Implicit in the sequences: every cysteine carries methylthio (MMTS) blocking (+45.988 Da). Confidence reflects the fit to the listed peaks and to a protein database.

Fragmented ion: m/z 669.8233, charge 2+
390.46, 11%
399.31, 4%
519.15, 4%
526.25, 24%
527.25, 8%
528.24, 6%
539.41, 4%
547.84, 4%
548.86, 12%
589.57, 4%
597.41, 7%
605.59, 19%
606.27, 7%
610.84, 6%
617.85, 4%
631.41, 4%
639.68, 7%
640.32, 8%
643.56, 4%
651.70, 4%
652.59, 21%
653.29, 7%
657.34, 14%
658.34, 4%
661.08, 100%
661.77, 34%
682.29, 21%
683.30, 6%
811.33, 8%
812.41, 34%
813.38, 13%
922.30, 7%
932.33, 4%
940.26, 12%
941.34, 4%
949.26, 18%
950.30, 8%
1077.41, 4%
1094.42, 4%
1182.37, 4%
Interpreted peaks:
| m/z | ion |
|---|---|
| 399.31 | b3+ |
| 519.15 | y4+ |
| 528.24 | b4+ |
| 548.86 | y8++ |
| 605.59 | y9++ |
| 640.32 | b5-NH3+ |
| 657.34 | b5+ |
| 658.34 | b5+ M+1 |
| 661.08 | precursor-H2O++ |
| 661.77 | precursor-NH3++ |
| 682.29 | y5+ |
| 683.30 | y5+ M+1 |
| 811.33 | y6+ |
| 922.30 | y7-H2O+ |
| 932.33 | b7-NH3+ |
| 940.26 | y7+ |
| 941.34 | y7+ M+1 |
| 949.26 | b7+ |
| 950.30 | b7+ M+1 |
| 1077.41 | b8+ |
Interpretation: KNREEYEQSR
Confidence: 0.99
Formula: C54H87N19O21; Protein match: OCIA domain-containing protein (BEMITA_LOCUS8836, A0A9P0F5P8); Protein positions: 205-214; Protein's organism: Bemisia tabaci; Residues the ladder does not order: S9-R10

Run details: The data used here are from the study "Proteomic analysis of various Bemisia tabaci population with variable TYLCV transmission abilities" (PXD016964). The sample originates from Bemisia tabaci. The sample: material: whole adult insects; medium: cotton seedlings. The protease here was trypsin. The measurements were made on LTQ Orbitrap Velos. Fragment tolerance: 0.5 m/z.